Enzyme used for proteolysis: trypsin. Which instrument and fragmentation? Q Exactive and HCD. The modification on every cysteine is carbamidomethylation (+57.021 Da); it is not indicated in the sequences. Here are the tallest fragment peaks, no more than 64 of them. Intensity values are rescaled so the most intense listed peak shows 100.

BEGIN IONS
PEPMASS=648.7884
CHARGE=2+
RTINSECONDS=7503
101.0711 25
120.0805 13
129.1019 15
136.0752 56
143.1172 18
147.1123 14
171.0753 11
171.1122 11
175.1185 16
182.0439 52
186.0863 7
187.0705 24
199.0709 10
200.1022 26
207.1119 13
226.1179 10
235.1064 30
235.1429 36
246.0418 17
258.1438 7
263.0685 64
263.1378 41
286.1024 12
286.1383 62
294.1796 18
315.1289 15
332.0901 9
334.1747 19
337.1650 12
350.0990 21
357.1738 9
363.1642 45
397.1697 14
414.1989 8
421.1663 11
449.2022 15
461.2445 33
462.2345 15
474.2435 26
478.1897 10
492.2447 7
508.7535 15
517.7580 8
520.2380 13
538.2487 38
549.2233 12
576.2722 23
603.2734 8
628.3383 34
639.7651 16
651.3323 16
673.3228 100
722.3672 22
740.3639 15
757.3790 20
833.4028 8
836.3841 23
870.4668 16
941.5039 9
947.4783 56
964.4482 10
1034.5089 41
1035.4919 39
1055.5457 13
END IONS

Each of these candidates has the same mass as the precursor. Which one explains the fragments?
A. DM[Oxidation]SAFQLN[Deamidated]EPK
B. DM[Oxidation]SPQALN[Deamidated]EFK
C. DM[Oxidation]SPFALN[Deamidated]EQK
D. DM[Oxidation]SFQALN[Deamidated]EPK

DM[Oxidation]SPQALN[Deamidated]EFK, choice B. Matches among the b and y ions: 7 for A, 11 for B, 7 for C and 7 for D.

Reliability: 98%
What each peak is:
mz,ion
101.0711,immonium Q
120.0805,immonium F
129.1019,y1-H2O
147.1123,y1
199.0709,b2-CH4SO
263.0685,b2
286.1024,b3-CH4SO
294.1796,y2
332.0901,b3-H2O
350.0990,b3
474.2435,y8^2
508.7535,y9-H2O^2
517.7580,y9^2
520.2380,y4-H2O
538.2487,y4
651.3323,y5
722.3672,y6
833.4028,y7-NH3
947.4783,y8
1034.5089,y9